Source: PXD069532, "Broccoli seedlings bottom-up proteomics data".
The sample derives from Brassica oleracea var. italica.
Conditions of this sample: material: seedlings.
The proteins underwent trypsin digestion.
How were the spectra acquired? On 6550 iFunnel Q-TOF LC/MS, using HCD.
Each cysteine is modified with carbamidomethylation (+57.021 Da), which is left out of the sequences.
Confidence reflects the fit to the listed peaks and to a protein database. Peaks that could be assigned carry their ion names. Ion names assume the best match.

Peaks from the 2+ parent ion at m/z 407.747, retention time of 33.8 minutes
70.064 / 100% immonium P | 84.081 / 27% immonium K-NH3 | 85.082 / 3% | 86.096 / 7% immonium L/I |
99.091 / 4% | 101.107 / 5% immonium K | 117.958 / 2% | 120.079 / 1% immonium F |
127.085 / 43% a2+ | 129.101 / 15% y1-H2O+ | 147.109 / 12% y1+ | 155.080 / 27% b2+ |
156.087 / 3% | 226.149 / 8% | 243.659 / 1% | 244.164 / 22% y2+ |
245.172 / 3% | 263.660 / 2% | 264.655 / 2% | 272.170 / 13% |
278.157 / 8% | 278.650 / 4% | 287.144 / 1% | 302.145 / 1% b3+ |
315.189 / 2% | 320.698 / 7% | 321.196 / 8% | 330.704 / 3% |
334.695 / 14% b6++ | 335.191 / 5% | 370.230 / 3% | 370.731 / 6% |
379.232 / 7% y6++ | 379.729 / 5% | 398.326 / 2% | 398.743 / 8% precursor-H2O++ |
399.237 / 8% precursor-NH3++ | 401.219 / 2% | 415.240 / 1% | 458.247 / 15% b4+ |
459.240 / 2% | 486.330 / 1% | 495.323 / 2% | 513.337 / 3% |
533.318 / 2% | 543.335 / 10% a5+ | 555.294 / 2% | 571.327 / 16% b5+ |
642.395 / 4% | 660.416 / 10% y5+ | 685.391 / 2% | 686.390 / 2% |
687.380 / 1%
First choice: GPFRIPK (0.98)
PTMs: none
Formula: C39H63N11O8
Matched intensity: 75%
Backbone bonds with an ion: 6 of 6
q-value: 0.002